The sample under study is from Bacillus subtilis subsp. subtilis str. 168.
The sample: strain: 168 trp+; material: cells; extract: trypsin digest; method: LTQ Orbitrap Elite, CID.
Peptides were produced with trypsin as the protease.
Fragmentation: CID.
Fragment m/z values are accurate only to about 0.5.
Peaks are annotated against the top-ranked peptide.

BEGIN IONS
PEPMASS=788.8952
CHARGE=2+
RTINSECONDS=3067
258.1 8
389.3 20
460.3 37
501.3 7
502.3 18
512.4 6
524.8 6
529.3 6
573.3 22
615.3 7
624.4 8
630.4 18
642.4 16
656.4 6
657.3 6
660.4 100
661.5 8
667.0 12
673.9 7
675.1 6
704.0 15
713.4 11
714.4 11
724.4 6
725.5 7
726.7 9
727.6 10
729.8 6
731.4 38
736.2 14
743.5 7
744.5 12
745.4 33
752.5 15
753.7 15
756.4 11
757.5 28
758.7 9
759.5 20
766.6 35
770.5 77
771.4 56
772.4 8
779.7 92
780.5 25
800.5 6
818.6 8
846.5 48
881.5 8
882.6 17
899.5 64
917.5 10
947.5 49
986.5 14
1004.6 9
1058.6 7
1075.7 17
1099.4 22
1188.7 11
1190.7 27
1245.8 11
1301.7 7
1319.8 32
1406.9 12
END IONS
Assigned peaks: 389.3 y4 | 460.3 y5 | 573.3 y6 | 660.4 y7 | 759.5 y8 | 846.5 y9 | 947.5 y10 | 1075.7 y11 | 1190.7 y12 | 1319.8 y13 | 1406.9 y14 | 704.0 y14++ | 258.1 b2 | 502.3 b4 | 630.4 b5 | 731.4 b6 | 818.6 b7 | 917.5 b8 | 1004.6 b9 | 1188.7 b11 | 1245.8 b12 | 642.4 y7-H2O | 1058.6 y11-NH3 | 529.3 y11-H2O++ | 1301.7 y13-H2O | 713.4 b6-H2O | 800.5 b7-H2O | 899.5 b8-H2O | 986.5 b9-H2O | 779.7 precursor-H2O++ | 661.5 y7 13C
Ranked matches:
1. [+57.0215]-LSEDQTSVSIAGGQK: fair, 80%
2. another sequence or form: speculative, 20%
Precursor neutral mass: 1575.776 Da